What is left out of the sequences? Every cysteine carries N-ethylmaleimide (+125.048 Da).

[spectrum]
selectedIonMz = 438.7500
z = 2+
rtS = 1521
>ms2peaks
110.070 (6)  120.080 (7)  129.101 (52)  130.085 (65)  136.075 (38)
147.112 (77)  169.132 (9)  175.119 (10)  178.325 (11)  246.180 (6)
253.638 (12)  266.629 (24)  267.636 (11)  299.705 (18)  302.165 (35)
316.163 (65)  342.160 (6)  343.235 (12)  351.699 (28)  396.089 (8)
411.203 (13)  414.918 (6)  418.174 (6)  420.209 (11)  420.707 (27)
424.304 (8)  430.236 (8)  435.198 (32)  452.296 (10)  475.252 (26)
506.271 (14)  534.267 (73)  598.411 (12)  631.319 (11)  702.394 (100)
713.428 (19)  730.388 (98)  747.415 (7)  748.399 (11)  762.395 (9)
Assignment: YDRVPVK
Est. probability: 0.99
Formula: C40H65N11O11
Precursor mass error: -1.2 ppm
Intensity explained: 73%
Bonds covered: 6 of 6
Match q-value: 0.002
Neutral mass: 875.485 Da
Peptide ends: one end was not made by the enzyme
Annotation: y(1)-H2O (129.101) | y(1)-NH3 (130.085) | imm. Y (136.075) | y(1) (147.112) | y(2) (246.180) | b(4)++ (267.636) | y(5)++ (299.705) | b(5)++ (316.163) | y(3) (343.235) | b(3)-NH3 (418.174) | p-NH3++ (430.236) | b(3) (435.198) | int(RVPV) (452.296) | a(4) (506.271) | b(4) (534.267) | y(5) (598.411) | b(5) (631.319) | a(6) (702.394) | y(6) (713.428) | b(6) (730.388)

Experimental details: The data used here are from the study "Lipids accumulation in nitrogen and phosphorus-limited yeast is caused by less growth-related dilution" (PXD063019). Species listed for the study: Yarrowia lipolytica and Rhodotorula toruloides. Sample conditions: strain: IFO0880; material: cells; method: label-free data-dependent acquisition, Orbitrap Fusion Lumos. Proteolytic enzyme: trypsin. Fragmentation | HCD.